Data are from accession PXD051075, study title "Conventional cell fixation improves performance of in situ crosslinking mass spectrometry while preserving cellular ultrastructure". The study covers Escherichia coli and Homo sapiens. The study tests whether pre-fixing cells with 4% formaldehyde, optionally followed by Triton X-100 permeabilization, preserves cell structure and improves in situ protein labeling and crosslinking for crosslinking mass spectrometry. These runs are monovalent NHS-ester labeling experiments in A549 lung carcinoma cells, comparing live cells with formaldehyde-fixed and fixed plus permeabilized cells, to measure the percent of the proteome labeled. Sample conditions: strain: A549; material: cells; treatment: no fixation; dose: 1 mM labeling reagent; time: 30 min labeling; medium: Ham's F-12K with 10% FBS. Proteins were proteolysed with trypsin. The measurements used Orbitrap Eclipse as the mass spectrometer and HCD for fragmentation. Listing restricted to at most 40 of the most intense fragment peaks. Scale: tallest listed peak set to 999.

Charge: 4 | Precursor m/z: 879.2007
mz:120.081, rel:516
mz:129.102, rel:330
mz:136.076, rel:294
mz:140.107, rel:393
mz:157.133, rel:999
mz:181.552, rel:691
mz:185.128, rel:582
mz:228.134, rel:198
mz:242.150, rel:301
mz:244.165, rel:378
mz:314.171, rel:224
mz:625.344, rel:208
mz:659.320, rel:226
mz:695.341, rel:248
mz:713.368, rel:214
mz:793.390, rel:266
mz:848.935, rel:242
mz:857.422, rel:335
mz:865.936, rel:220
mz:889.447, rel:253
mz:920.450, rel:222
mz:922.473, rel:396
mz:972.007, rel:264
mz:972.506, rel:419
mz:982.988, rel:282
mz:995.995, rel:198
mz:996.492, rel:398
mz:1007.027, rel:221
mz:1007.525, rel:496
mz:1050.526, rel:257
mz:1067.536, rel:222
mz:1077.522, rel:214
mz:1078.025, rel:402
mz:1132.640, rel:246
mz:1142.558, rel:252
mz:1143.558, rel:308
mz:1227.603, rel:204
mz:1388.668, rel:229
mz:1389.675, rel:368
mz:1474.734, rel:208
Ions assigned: 625.344 -> y5 | 1142.558 -> y10 | 1007.027 -> y17(2+) | 920.450 -> y24(3+) | 1067.536 -> y28(3+) | 185.128 -> b2 +AI | 314.171 -> b3 +E | 659.320 -> b12(2+) | 1388.668 -> b13 +A | 129.102 -> y1-18 | 695.341 -> y6-17 | 922.473 -> y8-18 | 157.133 -> a2 | 242.150 -> internal GAL | 120.081 -> F immonium | 1007.525 -> y17(2+) isotope | 1143.558 -> y10 isotope | 1389.675 -> b13 isotope
Proposed peptide: AIEALKEFNEDGALAVLQQFK(+56.03)DSDLSHVQNK
Assignment confidence: very weak, 30%
Neutral mass: 3512.774 Da